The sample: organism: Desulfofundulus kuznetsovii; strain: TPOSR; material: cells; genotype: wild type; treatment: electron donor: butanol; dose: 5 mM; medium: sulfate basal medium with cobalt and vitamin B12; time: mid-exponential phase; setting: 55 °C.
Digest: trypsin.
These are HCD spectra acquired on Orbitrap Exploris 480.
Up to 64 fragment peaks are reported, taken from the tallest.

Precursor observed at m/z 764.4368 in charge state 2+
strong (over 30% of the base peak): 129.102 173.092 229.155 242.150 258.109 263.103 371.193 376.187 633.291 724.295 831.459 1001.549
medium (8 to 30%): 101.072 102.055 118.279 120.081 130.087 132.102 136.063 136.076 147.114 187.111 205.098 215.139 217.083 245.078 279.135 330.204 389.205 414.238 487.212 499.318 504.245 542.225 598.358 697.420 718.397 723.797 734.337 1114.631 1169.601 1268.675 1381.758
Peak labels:
102.055  imm E
129.102  y(1)-H2O
130.087  y(1)-NH3
147.114  y(1)
414.238  b(4)
598.358  b(6)
697.420  b(7)
831.459  y(7)
1001.549  y(9)
1114.631  y(10)
1169.601  b(11)
1268.675  b(12)
1381.758  b(13)
Candidate: KGDLIAVLEDDVIK (confidence 99%)
Modifications: none; Elemental formula: C68H118N16O23; Monoisotopic mass: 1526.8556 Da; Explained intensity: 27%; Observed mass: 1526.859 Da; Order not shown by the fragments: K1-L4, L8-D11